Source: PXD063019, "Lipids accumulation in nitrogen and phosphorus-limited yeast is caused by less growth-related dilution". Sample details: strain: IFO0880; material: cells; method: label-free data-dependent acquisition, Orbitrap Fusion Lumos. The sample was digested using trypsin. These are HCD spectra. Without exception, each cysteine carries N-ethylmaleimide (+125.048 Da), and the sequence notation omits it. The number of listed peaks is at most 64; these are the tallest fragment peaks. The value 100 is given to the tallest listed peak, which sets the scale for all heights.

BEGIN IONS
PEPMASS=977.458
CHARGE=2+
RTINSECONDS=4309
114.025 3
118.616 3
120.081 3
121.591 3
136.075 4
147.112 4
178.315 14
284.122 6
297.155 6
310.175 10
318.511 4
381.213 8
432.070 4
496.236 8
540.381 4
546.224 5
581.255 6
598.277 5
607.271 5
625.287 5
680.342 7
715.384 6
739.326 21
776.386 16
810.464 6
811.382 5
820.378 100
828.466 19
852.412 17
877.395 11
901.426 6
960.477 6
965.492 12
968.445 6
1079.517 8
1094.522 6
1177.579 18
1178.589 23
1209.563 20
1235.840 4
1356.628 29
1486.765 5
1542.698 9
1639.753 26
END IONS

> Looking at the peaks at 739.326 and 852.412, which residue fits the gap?
The gap comes to 113.086. The residue that fits is leucine or isoleucine (L/I), residue mass 113.084.

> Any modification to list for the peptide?
No modification to report.

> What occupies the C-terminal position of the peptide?
K = lysine.

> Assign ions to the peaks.
y1 = 147.112, y2 = 310.175, y3 = 381.213, y4 = 496.236, y5 = 625.287, y6 = 739.326, y7 = 852.412, y8 = 965.492, y9 = 1094.522, y10 = 1209.563, y11 = 1356.628, y13 = 1542.698, y14 = 1639.753, y14^2 = 820.378, y15^2 = 877.395, b6 = 598.277, y5-H2O = 607.271, y14-H2O^2 = 811.382, b3-H2O = 297.155, b6-NH3 = 581.255, parent-H2O^2 = 968.445, int(PGE) = 284.122, imm F = 120.081, imm Y = 136.075

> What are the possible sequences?
LSNPGEFDELLNEDAYK (0.99)

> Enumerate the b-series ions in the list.
b6.